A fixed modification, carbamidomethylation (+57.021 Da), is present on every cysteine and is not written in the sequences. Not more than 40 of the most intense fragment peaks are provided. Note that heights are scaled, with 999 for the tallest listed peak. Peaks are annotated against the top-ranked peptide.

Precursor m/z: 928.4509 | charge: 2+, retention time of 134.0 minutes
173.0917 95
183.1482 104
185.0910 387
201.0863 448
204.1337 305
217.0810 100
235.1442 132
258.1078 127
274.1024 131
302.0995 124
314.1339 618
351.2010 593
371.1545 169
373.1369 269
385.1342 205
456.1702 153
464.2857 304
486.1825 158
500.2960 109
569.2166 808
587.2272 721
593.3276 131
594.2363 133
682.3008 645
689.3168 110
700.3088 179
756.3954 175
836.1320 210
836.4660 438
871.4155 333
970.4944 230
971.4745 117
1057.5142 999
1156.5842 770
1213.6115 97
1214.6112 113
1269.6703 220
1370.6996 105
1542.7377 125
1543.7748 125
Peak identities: 173.09 int(AE-28) | 185.09 b2 | 201.09 int(AE) | 204.13 y2 | 217.08 int(DT) | 258.11 int(AEG) | 274.10 int(GDT) | 302.10 int(EGD) | 314.13 b3 | 351.20 y3 | 371.15 b4 | 373.14 int(AEGD) | 464.29 y4 | 486.18 b5 | 569.22 b6-18 | 587.23 b6 | 593.33 y5 | 682.30 b7-18 | 700.31 b7 | 756.40 y6 | 871.42 y7 | 970.49 y8 | 1057.51 y9 | 1156.58 y10 | 1269.67 y11 | 1370.70 y12
Putative peptide: (ac)-AAEGDTLVSVDYEIFGK (prob. 99%)
PTMs: acetylation on the N-terminus; Elemental formula: C83H126N18O30; Explained intensity: 81%; Precursor neutral mass: 1854.887 Da

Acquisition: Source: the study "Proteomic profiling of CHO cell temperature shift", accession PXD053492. The sample analysed here came from Cricetulus griseus. Sample details: strain: CHO-K1 (monoclonal antibody producing); material: cells; medium: SFM-II; treatment: temperature shift to 31 °C. Proteins were proteolysed with trypsin. Instrument: Orbitrap Eclipse, HCD.